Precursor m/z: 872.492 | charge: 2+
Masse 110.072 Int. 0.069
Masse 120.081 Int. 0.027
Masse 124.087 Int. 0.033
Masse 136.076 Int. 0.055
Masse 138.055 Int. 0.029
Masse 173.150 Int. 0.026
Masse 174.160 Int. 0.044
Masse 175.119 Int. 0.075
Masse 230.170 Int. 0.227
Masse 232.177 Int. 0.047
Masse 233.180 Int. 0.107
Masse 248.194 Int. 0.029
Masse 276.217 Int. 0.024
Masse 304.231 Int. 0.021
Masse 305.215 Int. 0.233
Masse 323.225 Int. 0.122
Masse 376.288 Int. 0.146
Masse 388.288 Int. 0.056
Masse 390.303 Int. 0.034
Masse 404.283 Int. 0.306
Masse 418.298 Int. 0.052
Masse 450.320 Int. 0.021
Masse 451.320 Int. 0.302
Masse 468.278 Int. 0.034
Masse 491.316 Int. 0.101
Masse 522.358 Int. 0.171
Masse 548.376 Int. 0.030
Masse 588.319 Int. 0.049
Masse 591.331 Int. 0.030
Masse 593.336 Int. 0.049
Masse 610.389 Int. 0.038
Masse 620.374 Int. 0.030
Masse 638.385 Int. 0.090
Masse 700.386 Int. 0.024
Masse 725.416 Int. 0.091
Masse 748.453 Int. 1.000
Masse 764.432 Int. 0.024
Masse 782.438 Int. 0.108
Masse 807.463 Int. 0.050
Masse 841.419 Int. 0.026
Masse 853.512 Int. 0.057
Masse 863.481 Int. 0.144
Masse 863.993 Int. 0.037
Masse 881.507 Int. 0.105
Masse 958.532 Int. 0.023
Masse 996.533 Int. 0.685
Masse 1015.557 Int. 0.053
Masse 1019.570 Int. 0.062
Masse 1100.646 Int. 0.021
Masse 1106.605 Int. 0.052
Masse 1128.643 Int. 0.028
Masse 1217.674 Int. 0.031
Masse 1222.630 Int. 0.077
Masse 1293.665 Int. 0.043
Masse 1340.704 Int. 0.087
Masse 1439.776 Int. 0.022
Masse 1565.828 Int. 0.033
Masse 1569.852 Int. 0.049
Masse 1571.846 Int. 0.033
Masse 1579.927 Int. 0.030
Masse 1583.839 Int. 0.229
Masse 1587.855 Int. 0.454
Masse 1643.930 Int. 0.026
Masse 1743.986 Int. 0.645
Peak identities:
748.453 y4
996.533 b7
1743.986 prec
404.283 b1
451.320 y1
305.215 whole tag
522.358 y2
376.288 a1
863.481 y5
782.438 b5
881.507 b6
491.316 b2
725.416 b4
638.385 b3
1340.704 y10
1222.630 b9
1019.570 y7
853.512 a6
1106.605 y8
1293.665 b10
610.389 a3
620.374 b3-H2O
120.081 imm F
764.432 b5-H2O
Call: [TMTpro]-VSFSGVDPEAK[TMTpro], 99%
Elemental formula: C66[13C]14H128N14[15N]4O24
Theoretical neutral mass: 1742.9700 Da
Matched intensity: 66%
From protein: T-box transcription factor TBX20 (TBX20, A0A9F2WFM6)
Protein positions: 131-141
Protein's organism: Python bivittatus
Observed mass: 1742.969 Da
Residues the ladder does not order: P8-E9

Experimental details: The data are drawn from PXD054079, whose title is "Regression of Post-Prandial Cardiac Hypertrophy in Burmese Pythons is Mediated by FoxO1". The analysed material came from Python bivittatus. Sample conditions: material: heart ventricle tissue; mixed: pooled feeding timepoints (TMT multiplex). Proteolysis: trypsin. MS instrument: Q Exactive HF-X. The software merged each recognised isotope cluster into one peak at charge 1.